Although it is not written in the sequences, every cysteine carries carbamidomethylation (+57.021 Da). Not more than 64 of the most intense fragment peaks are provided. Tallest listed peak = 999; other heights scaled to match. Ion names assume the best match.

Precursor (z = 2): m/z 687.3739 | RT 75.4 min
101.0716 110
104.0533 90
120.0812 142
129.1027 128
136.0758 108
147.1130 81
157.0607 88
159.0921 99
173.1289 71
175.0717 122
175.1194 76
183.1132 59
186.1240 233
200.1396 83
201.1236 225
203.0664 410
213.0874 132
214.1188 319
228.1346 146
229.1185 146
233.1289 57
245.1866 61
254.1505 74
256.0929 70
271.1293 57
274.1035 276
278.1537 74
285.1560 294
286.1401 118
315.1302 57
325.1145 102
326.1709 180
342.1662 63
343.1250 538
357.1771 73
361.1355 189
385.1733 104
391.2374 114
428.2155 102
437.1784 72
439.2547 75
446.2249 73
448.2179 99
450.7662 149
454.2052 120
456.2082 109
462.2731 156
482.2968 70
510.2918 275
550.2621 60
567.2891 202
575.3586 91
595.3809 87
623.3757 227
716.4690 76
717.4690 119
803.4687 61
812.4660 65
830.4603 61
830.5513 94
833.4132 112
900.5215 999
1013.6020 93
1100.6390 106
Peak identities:
104.0533 immonium M
129.1027 y1-H2O
147.1130 y1
173.1289 int SL-CO
175.0717 a2
183.1132 int SL-H2O
201.1236 int SL
203.0664 b2
213.0874 int PD
229.1185 int DI
256.0929 b3-H2O
274.1035 b3
278.1537 y2
326.1709 int LPD
343.1250 b4-H2O
361.1355 b4
391.2374 y3
439.2547 int LPDI
450.7662 y8++
456.2082 b5-H2O
462.2731 y4
510.2918 int PDILA
575.3586 y5
623.3757 int PDILAL
803.4687 y7
900.5215 y8
1013.6020 y9
1100.6390 y10
Proposed sequence: SDASLPDILALMK
Estimated confidence: very high
PTMs: none | Formula: C60H104N14O20S | Mass error: +4.4 ppm | Matched intensity: 57% | Cleavages seen: 10 of 12 | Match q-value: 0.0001 | Protein match: Alpha-actinin-1-like (LOC116297027, A0A6P8HXB0) | Cleavage: one end was not made by the enzyme

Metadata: Species sampled: Actinia fragacea. Sample details: extract: SDT buffer protein extract, trypsin digest. Enzyme: trypsin. Fragmentation: HCD; instrument: Q Exactive HF.